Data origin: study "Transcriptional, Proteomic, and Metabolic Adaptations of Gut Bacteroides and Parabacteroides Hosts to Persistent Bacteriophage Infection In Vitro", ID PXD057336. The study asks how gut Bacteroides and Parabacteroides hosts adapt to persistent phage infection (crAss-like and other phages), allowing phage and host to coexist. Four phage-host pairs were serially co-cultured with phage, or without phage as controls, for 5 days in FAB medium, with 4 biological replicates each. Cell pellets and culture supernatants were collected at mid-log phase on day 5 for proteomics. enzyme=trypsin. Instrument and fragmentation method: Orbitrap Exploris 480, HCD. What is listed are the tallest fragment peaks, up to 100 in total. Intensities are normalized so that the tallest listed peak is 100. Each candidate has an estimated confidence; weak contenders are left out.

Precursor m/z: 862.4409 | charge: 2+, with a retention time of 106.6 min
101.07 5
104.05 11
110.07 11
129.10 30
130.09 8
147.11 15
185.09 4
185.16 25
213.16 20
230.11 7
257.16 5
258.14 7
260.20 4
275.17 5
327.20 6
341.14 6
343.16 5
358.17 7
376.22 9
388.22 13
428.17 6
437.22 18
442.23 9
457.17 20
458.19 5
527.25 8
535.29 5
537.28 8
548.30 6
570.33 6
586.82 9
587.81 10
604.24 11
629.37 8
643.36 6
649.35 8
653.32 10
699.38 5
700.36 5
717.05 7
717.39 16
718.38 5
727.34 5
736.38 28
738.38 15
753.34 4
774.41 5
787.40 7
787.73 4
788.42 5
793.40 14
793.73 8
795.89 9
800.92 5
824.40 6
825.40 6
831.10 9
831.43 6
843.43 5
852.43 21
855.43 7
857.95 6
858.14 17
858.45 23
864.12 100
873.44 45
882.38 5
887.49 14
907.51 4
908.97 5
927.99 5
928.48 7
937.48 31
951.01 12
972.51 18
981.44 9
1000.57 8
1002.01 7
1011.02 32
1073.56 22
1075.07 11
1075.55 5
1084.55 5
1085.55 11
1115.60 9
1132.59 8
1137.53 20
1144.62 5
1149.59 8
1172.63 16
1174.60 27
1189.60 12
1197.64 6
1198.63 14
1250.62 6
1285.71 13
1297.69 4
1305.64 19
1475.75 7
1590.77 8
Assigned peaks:
* 147.11 = y1
* 388.22 = y4
* 535.29 = y5
* 824.40 = y8
* 937.48 = y9
* 1084.55 = y10
* 1197.64 = y11
* 185.09 = b2
* 527.25 = b5
* 787.40 = b7
* 1189.60 = b11
* 129.10 = y1-H2O
* 130.09 = y1-NH3
* 101.07 = immonium Q
* 104.05 = immonium M
Match: SPDQVLFITGMFPSGK
Confidence: probable
PTMs: none
Precursor error: +1.2 ppm
Intensity explained: 14%
Bonds covered: 8 of 15
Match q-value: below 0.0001
Measured neutral mass: 1722.867 Da
Order not fixed by the main ion series: S1-P2, D3-V5, T9-M11, P13-G15